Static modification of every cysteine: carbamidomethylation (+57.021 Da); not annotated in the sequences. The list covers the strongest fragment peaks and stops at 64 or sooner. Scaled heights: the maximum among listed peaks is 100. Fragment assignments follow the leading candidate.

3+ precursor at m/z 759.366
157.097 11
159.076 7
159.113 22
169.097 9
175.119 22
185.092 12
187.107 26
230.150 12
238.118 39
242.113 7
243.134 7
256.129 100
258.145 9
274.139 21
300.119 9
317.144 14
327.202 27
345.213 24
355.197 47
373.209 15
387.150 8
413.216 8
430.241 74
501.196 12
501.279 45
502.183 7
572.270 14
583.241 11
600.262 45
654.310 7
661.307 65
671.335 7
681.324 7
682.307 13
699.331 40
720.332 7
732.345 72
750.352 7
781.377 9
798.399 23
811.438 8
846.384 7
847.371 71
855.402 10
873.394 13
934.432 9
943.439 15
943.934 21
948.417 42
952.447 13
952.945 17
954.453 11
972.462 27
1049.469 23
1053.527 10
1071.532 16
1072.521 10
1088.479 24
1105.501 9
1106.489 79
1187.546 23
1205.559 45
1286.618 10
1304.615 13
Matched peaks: 157.10 int VG, 159.08 int GT, 159.11 a2+, 169.10 b2-H2O+, 175.12 y1+, 185.09 int PS, 187.11 b2+, 256.13 b3-H2O+, 258.15 int VGT, 274.14 b3+, 345.21 a4+, 355.20 b4-H2O+, 373.21 b4+, 413.22 y4-NH3+, 430.24 y4+, 501.20 int PSNSN(+0.98), 501.28 y5+, 600.26 int PSNSN(+0.98)V, 654.31 b7-NH3+, 661.31 y6+, 671.34 b7+, 732.35 y7+, 847.37 y8+, 873.39 b9+, 943.44 y19-H2O++, 943.93 y19-NH3++, 948.42 y9+, 952.45 y19++, 952.95 y19++ iso1, 954.45 b10-H2O+, 972.46 b10+, 1049.47 y10+, 1053.53 b11-H2O+, 1071.53 b11+, 1088.48 y11-H2O+, 1106.49 y11+, 1187.55 y12-H2O+, 1205.56 y12+, 1286.62 y13-H2O+, 1304.62 y13+
Likeliest peptide: VSSVPSNSN(+0.98)VVVGTTN(+0.98)ACAPSAR [75%]; alternatively VSSVPSN(+0.98)SNVVVGTTN(+0.98)ACAPSAR [20%]
Source protein: Keratin, type II cuticular Hb6 (KRT86, O43790); Location: 453-475; Protein's organism: Homo sapiens; Neutral mass: 2275.076 Da

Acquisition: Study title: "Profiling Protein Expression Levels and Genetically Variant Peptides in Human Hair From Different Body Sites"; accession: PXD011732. The analysed material came from Homo sapiens. The sample was digested using trypsin. Setup: Q Exactive, HCD.